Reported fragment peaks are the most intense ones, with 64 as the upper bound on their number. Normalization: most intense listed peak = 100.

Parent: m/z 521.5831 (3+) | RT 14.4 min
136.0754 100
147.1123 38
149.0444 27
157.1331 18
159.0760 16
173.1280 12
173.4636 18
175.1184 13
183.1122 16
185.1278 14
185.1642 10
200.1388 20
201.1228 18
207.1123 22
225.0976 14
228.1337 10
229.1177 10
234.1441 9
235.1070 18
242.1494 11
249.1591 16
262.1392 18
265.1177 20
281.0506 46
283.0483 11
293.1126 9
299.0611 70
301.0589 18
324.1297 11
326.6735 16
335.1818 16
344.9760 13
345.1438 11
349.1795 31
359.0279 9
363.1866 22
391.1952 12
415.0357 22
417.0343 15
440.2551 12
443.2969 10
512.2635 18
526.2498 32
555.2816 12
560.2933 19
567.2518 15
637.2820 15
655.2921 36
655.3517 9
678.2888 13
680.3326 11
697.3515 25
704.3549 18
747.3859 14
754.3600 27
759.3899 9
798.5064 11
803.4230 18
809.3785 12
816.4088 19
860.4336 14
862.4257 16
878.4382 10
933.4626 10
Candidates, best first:
1) DAHKDIEVEYTDK [very high]
PTMs: none; Backbone bonds with an ion: 9 of 12; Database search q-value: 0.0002
Labelled peaks:
136.08 imm(Y)
147.11 y1+
655.29 y5+
526.25 y4+
754.36 y6+
363.19 y3+
262.14 y2+
159.08 a2+
637.28 y5-H2O+
567.25 b5+
809.38 b7+
680.33 b6+
324.13 b3+

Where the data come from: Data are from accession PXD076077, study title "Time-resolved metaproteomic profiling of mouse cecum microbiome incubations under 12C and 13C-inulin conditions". The proteins were cleaved with trypsin. Fragment spectra were generated by HCD and measured on Orbitrap Fusion.